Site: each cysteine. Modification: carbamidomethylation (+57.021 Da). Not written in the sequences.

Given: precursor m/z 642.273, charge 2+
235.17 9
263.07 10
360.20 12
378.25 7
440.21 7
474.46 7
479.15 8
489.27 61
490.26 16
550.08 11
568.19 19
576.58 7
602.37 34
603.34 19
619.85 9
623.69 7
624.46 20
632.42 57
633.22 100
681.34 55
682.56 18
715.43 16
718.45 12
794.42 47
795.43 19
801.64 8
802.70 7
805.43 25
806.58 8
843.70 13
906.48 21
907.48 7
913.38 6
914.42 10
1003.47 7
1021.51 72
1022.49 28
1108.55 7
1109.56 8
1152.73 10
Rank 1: MMDTSDEWIR 99%
Modifications: none | Chemical formula: C53H82N14O19S2 | Share of listed intensity explained: 50% | Bond coverage: 8 of 9 | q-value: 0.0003
Peak identities:
235.17 9 a_2
263.07 10 b_2
360.20 12 unassigned
378.25 7 b_3
440.21 7 unassigned
474.46 7 y_3
479.15 8 b_4
489.27 61 unassigned
490.26 16 unassigned
550.08 11 unassigned
568.19 19 unassigned
576.58 7 unassigned
602.37 34 unassigned
603.34 19 y_4
619.85 9 unassigned
623.69 7 unassigned
624.46 20 unassigned
632.42 57 unassigned
633.22 100 precursor-18^2
681.34 55 b_6
682.56 18 unassigned
715.43 16 unassigned
718.45 12 y_5
794.42 47 unassigned
795.43 19 unassigned
801.64 8 unassigned
802.70 7 unassigned
805.43 25 y_6
806.58 8 y_6 iso1
843.70 13 unassigned
906.48 21 y_7
907.48 7 y_7 iso1
913.38 6 unassigned
914.42 10 unassigned
1003.47 7 y_8-18
1021.51 72 y_8
1022.49 28 y_8 iso1
1108.55 7 unassigned
1109.56 8 b_9
1152.73 10 y_9

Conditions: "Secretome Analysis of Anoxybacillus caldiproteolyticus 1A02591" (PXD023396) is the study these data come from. The sample originates from Thermaerobacillus caldiproteolyticus. Conditions of this sample: strain: 1A02591; material: culture supernatant (secretome); medium: casein medium (0.3% casein, 0.2% yeast extract, artificial seawater, pH 7.5); time: 12 h growth at 55°C; extract: TCA/acetone precipitated proteins, trypsin digest; genome: JAEILW000000000. Protease for the digest: trypsin. Fragment spectra were generated by CID and measured on LTQ Orbitrap Elite. MS2 resolution: low (0.5 m/z tolerance).